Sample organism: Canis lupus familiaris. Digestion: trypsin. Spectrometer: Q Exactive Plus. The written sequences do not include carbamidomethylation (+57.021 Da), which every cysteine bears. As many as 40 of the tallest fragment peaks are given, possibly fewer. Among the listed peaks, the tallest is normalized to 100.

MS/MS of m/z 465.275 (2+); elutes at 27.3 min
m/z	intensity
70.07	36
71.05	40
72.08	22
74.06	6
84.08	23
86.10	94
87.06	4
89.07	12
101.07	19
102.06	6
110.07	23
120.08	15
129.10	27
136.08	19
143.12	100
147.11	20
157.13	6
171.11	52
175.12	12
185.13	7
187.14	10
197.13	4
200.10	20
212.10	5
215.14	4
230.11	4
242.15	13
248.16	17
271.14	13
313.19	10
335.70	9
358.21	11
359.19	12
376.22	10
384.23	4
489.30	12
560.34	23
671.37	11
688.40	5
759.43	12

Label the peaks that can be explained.
| m/z | ion |
|---|---|
| 143.12 | a2 |
| 86.10 | Imm-L/I |
| 171.11 | b2 |
| 129.10 | y1-H2O |
| 84.08 | Imm-K-NH3 |
| 560.34 | y5 |
| 200.10 | internal AQ |
| 147.11 | y1 |
| 101.07 | Imm-Q |
| 248.16 | y2 |
| 242.15 | b3 |
| 271.14 | internal AQA |
| 359.19 | y3-NH3 |
| 759.43 | y7 |
| 489.30 | y4 |
| 358.21 | y3-H2O |
| 671.37 | y6-NH3 |
| 313.19 | internal LAQ |
| 376.22 | y3 |
| 335.70 | y6-H2O++ |
| 185.13 | internal LA |
| 74.06 | Imm-T |
| 157.13 | internal LA-CO |
| 688.40 | y6 |
| 212.10 | internal QT-H2O |
| 230.11 | internal QT |
| 384.23 | internal LAQA |

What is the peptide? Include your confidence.
#1 GLAQALQTK, probability 99%

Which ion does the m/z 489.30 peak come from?
The peak at m/z 489.30 belongs to y4, i.e. the last 4 residues (LQTK), charge 1+.

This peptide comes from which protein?
Fatty acid synthase (A0A8C0RN63), residues 1349 to 1357 (shared; other genes: 3).